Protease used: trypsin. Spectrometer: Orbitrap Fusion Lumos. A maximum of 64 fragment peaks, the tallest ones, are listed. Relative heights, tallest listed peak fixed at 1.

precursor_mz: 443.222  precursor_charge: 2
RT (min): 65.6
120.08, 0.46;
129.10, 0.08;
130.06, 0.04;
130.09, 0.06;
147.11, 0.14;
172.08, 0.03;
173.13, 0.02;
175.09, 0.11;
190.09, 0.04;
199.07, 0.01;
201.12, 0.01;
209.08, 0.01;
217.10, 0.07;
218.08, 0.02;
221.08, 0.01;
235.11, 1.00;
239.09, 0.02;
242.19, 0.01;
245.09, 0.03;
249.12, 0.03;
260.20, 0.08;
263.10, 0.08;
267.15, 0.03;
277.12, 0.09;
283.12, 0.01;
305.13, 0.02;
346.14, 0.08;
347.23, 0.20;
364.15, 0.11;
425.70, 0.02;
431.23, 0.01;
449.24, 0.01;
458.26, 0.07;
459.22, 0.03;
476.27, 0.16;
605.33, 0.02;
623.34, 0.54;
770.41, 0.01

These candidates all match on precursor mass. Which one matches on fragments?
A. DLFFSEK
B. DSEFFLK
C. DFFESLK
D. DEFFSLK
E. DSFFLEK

The answer is C. The b and y ion matches total 2 for A, 3 for B, 7 for C, 4 for D and 2 for E.

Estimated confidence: confident, 99%
Marked peaks: {"120.08": "immonium F", "129.10": "y1-H2O", "130.09": "y1-NH3", "147.11": "y1", "173.13": "int SL-CO", "201.12": "int SL", "235.11": "a2", "242.19": "y2-H2O", "245.09": "b2-H2O", "249.12": "int FE-CO", "260.20": "y2", "263.10": "b2", "277.12": "int FE", "346.14": "int FES-H2O", "347.23": "y3", "364.15": "int FES", "458.26": "y4-H2O", "476.27": "y4", "605.33": "y5-H2O", "623.34": "y5", "770.41": "y6"}